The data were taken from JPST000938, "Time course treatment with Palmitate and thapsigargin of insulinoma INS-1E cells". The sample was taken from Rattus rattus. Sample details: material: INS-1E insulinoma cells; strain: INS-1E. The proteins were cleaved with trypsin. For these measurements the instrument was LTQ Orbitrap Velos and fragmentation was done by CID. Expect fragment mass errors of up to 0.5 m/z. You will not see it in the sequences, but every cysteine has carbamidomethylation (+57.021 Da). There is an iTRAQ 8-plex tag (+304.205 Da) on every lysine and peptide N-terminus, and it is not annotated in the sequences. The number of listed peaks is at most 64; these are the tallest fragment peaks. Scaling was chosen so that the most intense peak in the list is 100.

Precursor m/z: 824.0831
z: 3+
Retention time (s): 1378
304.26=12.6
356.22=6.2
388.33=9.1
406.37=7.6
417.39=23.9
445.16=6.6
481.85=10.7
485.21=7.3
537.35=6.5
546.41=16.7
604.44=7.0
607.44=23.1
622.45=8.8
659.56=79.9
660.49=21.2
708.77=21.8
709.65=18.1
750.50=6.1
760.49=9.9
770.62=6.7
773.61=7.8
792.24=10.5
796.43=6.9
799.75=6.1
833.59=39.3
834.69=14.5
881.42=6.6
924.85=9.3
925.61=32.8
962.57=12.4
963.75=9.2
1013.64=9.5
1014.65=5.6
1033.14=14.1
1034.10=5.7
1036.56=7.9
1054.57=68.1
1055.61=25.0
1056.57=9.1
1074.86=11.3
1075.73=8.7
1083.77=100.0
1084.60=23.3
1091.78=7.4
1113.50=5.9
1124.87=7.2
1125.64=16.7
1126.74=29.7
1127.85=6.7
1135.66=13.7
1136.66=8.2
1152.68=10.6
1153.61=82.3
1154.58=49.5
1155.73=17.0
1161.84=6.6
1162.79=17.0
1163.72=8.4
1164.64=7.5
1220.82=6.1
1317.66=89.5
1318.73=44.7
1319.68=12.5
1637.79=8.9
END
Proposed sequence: TSESSEEVPEEEPEKR
Estimated confidence: 99%
PTMs: only the fixed ones
Theoretical neutral mass: 2469.2332 Da
Error: -2.3 ppm
Cleavages seen: 12 of 15
Neutral mass: 2469.227 Da
Interpreted peaks: 1317.66 y8; 1153.61 b8; 659.56 y8 2+; 1054.57 b7; 1154.58 b8 isotope; 1318.73 y8 isotope; 833.59 y4; 1055.61 b7 isotope; 417.39 y4 2+; 607.44 y2; 708.77 y9 2+; 546.41 y6 2+; 834.69 y4 isotope; 1033.14 y15 2+; 1135.66 b8-H2O; 304.26 y2 2+; 962.57 y5; 481.85 y5 2+; 924.85 y13 2+; 963.75 y5 isotope; 1637.79 b12; 622.45 b3; 1136.66 b8-H2O isotope; 1036.56 b7-H2O; 773.61 y10 2+; 406.37 b1; 1091.78 y6; 604.44 b3-H2O; 796.43 b5; 881.42 y12 2+; 1220.82 y7